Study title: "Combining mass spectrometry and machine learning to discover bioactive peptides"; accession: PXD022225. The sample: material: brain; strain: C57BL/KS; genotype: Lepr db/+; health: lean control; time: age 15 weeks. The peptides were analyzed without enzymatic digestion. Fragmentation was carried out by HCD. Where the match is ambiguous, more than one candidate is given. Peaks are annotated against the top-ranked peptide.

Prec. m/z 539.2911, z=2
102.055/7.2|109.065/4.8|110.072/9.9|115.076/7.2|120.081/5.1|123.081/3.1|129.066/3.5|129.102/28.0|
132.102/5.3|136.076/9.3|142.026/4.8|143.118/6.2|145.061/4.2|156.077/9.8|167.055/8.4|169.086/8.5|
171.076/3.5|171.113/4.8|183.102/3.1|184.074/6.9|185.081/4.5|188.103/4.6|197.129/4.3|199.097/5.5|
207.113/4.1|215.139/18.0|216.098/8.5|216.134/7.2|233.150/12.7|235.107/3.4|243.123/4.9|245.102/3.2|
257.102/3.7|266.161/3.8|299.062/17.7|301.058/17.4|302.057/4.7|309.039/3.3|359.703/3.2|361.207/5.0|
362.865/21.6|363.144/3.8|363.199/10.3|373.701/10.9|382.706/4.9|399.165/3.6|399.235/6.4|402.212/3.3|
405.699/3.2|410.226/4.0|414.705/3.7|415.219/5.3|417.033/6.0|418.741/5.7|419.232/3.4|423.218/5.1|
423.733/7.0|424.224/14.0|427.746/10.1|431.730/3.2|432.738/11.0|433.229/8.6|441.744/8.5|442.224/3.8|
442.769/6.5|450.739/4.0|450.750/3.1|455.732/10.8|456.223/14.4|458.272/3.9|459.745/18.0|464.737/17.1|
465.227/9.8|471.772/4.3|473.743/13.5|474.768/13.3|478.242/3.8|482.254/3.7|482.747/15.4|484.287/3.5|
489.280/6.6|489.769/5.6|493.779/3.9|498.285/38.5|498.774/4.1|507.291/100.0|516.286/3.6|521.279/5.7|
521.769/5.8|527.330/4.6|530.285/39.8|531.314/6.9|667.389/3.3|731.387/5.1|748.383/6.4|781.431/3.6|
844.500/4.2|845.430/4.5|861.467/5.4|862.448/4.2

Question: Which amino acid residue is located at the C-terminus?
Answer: L/I, leucine or isoleucine.

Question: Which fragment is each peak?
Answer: 102.055 = a1, 132.102 = y1, 215.139 = a2, 233.150 = y2, 399.235 = b3, 414.705 = b7-NH3 2+, 423.218 = b7 2+, 442.769 = y8-CH4SO 2+, 464.737 = b8-H2O 2+, 465.227 = b8-NH3 2+, 473.743 = b8 2+, 474.768 = y8 2+, 507.291 = p-CH4SO 2+, 527.330 = b4, 530.285 = p-H2O 2+, 667.389 = b6-CH4SO, 731.387 = b6, 781.431 = b7-CH4SO, 845.430 = b7

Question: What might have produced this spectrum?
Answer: ELRKGM(+15.99)NTL
P(correct): 99%
Other candidates: n/a

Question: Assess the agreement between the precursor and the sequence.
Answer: The error is +2.6 ppm, given a calculated m/z of 539.2897.